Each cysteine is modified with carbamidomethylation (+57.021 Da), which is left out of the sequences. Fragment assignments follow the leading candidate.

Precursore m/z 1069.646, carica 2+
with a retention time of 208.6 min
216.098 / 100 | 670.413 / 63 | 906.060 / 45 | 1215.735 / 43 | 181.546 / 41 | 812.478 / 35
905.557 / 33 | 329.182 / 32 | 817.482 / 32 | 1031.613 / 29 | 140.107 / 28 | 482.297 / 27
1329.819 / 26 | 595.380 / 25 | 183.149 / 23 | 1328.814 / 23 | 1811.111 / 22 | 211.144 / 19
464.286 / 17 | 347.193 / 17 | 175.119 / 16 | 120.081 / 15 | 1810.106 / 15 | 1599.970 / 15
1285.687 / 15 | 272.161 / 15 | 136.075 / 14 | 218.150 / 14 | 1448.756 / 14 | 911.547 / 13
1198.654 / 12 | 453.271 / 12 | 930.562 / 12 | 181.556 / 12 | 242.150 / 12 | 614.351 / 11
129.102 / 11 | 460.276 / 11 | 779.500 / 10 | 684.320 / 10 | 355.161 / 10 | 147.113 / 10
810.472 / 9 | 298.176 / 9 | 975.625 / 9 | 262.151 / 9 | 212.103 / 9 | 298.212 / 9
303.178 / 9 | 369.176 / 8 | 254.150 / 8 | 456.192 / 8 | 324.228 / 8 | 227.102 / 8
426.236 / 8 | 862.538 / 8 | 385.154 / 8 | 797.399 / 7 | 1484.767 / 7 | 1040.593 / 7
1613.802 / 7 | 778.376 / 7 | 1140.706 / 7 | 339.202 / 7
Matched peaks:
y1 147.113
y2 218.150
y3 347.193
y4 460.276
y6 670.413
y7 817.482
y8 930.562
y9 1031.613
y10 1215.735
y11 1328.814
y13 1599.970
y15 1810.106
y15(2+) 905.557
b2 216.098
b3 329.182
b4 426.236
b7 810.472
y1-H2O 129.102
internal IP-CO 183.149
internal IP 211.144
internal QI 242.150
internal SK(+56.03)-H2O 254.150
internal SK(+56.03) 272.161
internal PLS 298.176
internal K(+56.03)I 298.212
internal IPL 324.228
internal QIP 339.202
internal PLIE 453.271
internal PLSK(+56.03) 482.297
internal PLSK(+56.03)I 595.380
internal PLSK(+56.03)IK(+56.03) 779.500
imm(F) 120.081
y15(2+) M+1 906.060
y11 M+1 1329.819
y15 M+1 1811.111
Candidate peptides:
1. SQIPLSK(+56.03)IK(+56.03)TLFPLIEAK 90%
Mods: propionylation on K7 and propionylation on K9 | Molecular formula: C102H172N22O27 | Monoisotopic mass: 2137.2762 Da | Matched intensity: 68% | Bonds covered: 14 of 17 | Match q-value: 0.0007 | Species: Homo sapiens | Precursor neutral mass: 2137.277 Da | Order taken from the database: S1-Q2, S6-K7, P13-L14

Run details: Organisms in this study: Escherichia coli and Homo sapiens. The study tests whether pre-fixing cells with 4% formaldehyde, optionally followed by Triton X-100 permeabilization, preserves cell structure and improves in situ protein labeling and crosslinking for crosslinking mass spectrometry. These runs are monovalent NHS-ester labeling experiments in A549 lung carcinoma cells, comparing live cells with formaldehyde-fixed and fixed plus permeabilized cells, to measure the percent of the proteome labeled. Conditions of this sample: strain: A549; material: cells; treatment: no fixation; dose: 1 mM labeling reagent; time: 30 min labeling; medium: Ham's F-12K with 10% FBS. Cleaved with trypsin. Mass spectrometer: Orbitrap Eclipse. Fragmentation method: HCD.